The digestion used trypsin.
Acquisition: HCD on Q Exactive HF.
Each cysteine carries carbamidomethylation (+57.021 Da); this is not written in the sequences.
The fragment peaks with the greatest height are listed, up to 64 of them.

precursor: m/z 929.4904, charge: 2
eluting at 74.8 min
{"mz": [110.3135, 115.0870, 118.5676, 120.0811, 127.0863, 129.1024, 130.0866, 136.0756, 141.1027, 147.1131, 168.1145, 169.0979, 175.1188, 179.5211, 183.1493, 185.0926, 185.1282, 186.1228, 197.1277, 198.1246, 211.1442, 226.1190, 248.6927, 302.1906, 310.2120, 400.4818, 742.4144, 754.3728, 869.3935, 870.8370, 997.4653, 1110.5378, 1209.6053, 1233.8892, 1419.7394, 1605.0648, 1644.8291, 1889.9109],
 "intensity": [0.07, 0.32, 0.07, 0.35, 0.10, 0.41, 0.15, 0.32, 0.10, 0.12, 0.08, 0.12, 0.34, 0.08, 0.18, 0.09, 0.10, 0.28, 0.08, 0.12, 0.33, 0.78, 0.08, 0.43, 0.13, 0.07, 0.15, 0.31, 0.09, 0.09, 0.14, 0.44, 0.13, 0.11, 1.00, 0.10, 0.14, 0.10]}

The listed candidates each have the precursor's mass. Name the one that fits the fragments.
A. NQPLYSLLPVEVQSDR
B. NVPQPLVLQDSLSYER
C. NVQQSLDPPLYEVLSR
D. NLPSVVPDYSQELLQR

Option B.

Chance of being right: 99%
Fragment annotation: y1 at 175.1188, y6 at 754.3728, y7 at 869.3935, y8 at 997.4653, y9 at 1110.5378, y10 at 1209.6053, y12 at 1419.7394, y14 at 1644.8291, a2 at 186.1228, internal-PLV at 310.2120, imm Y at 136.0756